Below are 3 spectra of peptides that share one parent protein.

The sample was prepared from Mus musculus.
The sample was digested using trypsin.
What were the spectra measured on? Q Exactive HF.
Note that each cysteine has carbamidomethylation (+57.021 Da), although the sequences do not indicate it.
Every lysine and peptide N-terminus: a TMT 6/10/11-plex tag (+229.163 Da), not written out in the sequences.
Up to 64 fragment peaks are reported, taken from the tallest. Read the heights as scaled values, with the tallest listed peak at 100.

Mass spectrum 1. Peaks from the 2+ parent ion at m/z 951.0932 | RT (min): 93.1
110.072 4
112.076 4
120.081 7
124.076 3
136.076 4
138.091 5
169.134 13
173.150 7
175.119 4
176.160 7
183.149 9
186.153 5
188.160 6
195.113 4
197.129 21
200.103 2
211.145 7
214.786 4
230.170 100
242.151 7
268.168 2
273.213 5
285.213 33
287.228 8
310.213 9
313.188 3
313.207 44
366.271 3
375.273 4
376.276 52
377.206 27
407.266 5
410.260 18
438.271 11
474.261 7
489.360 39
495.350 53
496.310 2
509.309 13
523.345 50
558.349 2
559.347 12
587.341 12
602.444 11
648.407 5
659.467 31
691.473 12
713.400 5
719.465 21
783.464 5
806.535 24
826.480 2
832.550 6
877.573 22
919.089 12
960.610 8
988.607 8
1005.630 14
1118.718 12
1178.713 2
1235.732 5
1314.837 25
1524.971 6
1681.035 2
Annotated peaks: 376.276 is y1 +K | 489.360 is y2 +L | 602.444 is y3 +I | 659.467 is y4 +G | 806.535 is y5 +F | 877.573 is y6 +A | 1005.630 is y7 +Q | 1118.718 is y8 +I | 1314.837 is y10 +PV | 1524.971 is y12 +PI | 377.206 is b1 +M[Oxidation] | 474.261 is b2 +P | 587.341 is b3 +I | 783.464 is b5 +PV | 988.607 is y7-NH3 | 410.260 is b2-CH4SO | 523.345 is b3-CH4SO | 719.465 is b5-CH4SO | 832.550 is b6-CH4SO | 960.610 is b7-CH4SO | 1178.713 is b9-CH4SO | 1235.732 is b10-CH4SO | 559.347 is a3 | 919.089 is p-CH4SO^2 | 310.213 is internal IPV | 313.188 is internal IQA | 407.266 is internal PIPV | 438.271 is internal PVIQ | 509.309 is internal PVIQA | 648.407 is internal PIPVIQ | 120.081 is imm. F | 230.170 is intact tag
Putative peptide: M[Oxidation]PIPVIQAFGILK
ID confidence: firm

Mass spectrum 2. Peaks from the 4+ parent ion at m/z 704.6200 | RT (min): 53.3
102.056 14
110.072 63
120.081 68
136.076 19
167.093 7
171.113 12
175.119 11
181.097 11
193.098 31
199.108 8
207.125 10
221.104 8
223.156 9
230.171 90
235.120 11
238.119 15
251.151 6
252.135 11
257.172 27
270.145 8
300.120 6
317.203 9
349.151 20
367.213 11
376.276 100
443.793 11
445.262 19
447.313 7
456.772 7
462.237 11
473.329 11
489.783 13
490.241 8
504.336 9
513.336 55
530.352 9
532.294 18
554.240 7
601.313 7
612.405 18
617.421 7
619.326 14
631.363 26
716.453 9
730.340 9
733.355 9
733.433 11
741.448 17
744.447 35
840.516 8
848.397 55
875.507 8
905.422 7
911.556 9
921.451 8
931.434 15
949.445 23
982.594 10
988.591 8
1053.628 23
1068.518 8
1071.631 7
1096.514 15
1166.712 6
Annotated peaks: 376.276 is y1 +K | 513.336 is y2 +H | 257.172 is y2^2 | 612.405 is y3 +V | 741.448 is y4 +E | 840.516 is y5 +V | 911.556 is y6 +A | 982.594 is y7 +A | 1053.628 is y8 +A | 1166.712 is y9 +I | 317.203 is b1 +S | 445.262 is b2 +Q | 532.294 is b3 +S | 619.326 is b4 +S | 848.397 is b6 +ND | 949.445 is b7 +T | 1096.514 is b8 +F | 601.313 is b4-H2O | 931.434 is b7-H2O | 921.451 is a7 | 1068.518 is a8 | 171.113 is internal AV | 181.097 is internal PT-H2O | 199.108 is internal PT | 223.156 is internal HI-CO | 251.151 is internal HI | 252.135 is internal PTA-H2O | 270.145 is internal PTA | 554.240 is internal PTAM[Oxidation]H | 102.056 is imm. E | 110.072 is imm. H | 120.081 is imm. F | 230.171 is intact tag
Putative peptide: SQSSNDTFPTAM[Oxidation]HIAAAVEVHK
ID confidence: firm

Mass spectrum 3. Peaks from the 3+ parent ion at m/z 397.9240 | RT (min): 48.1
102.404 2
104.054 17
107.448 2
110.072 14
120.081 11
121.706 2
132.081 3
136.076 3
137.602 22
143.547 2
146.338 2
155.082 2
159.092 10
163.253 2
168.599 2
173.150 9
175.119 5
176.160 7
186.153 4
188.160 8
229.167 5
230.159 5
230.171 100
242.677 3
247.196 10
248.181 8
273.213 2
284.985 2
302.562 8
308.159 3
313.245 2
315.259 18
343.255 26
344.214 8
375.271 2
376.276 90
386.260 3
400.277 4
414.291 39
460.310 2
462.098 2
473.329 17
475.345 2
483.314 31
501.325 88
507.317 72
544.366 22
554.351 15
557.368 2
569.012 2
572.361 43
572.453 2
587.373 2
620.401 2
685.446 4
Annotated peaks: 376.276 is y1 +K | 507.317 is y2 +M | 620.401 is y3 +I | 343.255 is b1 +I | 414.291 is b2 +A | 501.325 is b3 +S | 572.361 is b4 +A | 685.446 is b5 +I | 483.314 is b3-H2O | 554.351 is b4-H2O | 315.259 is a1 | 473.329 is a3 | 544.366 is a4 | 104.054 is imm. M | 230.171 is intact tag
Putative peptide: IASAIMK
ID confidence: firm

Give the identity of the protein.
Fumarate hydratase, mitochondrial (Fh, P97807).

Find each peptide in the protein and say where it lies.
MPIPVIQAFGILK (85-97), IASAIMK (113-119), SQSSNDTFPTAMHIAAAVEVHK (181-202).

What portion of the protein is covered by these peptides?
Coverage = 42/507 residues = 8%.